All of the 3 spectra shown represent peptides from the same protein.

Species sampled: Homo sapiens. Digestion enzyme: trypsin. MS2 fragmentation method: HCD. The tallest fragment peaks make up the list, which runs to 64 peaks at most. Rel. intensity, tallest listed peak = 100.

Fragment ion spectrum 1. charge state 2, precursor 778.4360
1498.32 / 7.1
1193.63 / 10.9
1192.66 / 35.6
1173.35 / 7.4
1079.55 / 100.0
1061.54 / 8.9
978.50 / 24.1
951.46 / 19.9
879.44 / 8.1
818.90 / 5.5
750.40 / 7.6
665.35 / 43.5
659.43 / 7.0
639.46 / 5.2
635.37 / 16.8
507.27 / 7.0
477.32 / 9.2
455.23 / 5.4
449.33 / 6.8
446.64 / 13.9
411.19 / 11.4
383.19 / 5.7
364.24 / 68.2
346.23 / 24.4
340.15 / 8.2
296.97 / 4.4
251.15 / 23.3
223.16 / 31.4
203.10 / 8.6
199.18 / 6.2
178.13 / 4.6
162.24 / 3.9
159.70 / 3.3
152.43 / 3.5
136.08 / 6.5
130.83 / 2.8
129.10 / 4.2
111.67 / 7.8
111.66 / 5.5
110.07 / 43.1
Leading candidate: LIHITVEDGRFAGK
Conf.: 0.99
Ions assigned:
  635.37 y6
  750.40 y7 +D
  879.44 y8 +E
  978.50 y9 +V
  1079.55 y10 +T
  1192.66 y11 +I
  665.35 y12++ +H
  364.24 b3 +LIH
  477.32 b4 +I
  129.10 y1-H2O
  1061.54 y10-H2O
  346.23 b3-H2O
  659.43 b6-H2O
  199.18 a2
  449.33 a4
  223.16 internal IH-CO
  251.15 internal IH
  110.07 imm. H

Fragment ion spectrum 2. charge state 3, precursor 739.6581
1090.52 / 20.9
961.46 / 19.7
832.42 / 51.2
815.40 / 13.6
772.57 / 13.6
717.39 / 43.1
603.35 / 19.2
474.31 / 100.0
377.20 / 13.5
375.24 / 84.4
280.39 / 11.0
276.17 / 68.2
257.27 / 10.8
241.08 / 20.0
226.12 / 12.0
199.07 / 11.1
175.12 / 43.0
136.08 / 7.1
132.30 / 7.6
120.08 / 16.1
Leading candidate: DKFFDEESEEEDNEVVTR
Conf.: 0.99
Ions assigned:
  175.12 y1 +R
  276.17 y2 +T
  375.24 y3 +V
  474.31 y4 +V
  603.35 y5 +E
  717.39 y6 +N
  832.42 y7 +D
  961.46 y8 +E
  1090.52 y9 +E
  815.40 y7-NH3
  226.12 b2-H2O
  120.08 imm. F

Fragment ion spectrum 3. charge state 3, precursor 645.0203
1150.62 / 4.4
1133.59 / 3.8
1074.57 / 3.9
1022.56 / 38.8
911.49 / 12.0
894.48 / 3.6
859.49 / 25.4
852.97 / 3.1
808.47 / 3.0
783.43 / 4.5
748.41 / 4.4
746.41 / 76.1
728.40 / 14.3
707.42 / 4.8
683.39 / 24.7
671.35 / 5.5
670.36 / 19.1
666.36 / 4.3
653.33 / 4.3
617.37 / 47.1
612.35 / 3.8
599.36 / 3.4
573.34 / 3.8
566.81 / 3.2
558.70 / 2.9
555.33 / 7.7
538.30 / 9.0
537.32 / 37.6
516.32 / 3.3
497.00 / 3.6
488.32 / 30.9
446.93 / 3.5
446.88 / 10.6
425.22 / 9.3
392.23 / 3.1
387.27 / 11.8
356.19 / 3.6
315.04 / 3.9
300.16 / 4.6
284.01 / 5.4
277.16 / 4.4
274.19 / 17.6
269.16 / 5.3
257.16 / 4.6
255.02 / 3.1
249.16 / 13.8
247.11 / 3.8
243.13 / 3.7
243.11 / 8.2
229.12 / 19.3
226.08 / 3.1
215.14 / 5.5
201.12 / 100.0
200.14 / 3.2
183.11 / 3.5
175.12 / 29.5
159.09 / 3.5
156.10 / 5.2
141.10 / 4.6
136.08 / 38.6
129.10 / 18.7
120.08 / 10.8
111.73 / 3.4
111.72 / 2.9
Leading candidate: DIAKNQLQYLEETLVR
Conf.: 0.99
Ions assigned:
  175.12 y1 +R
  274.19 y2 +V
  387.27 y3 +L
  488.32 y4 +T
  617.37 y5 +E
  746.41 y6 +E
  859.49 y7 +L
  1022.56 y8 +Y
  1150.62 y9 +Q
  852.97 y14++
  229.12 b2 +DI
  300.16 b3 +A
  670.36 b6 +KNQ
  783.43 b7 +L
  392.23 b7++
  911.49 b8 +Q
  1074.57 b9 +Y
  257.16 y2-NH3
  599.36 y5-H2O
  728.40 y6-H2O
  1133.59 y9-NH3
  566.81 y9-H2O++
  653.33 b6-NH3
  894.48 b8-NH3
  201.12 a2
  200.14 internal AK
  215.14 internal TL
  243.11 internal NQ
  243.13 internal LE
  249.16 internal YL-CO
  277.16 internal YL
  356.19 internal NQL
  136.08 imm. Y

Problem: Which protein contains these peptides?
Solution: Outer dynein arm-docking complex subunit 3 (ODAD3, A5D8V7).

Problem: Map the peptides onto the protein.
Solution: DIAKNQLQYLEETLVR (277-292), LIHITVEDGRFAGK (473-486), DKFFDEESEEEDNEVVTR (555-572).

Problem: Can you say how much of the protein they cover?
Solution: Of 595 residues, they cover 48 (8%).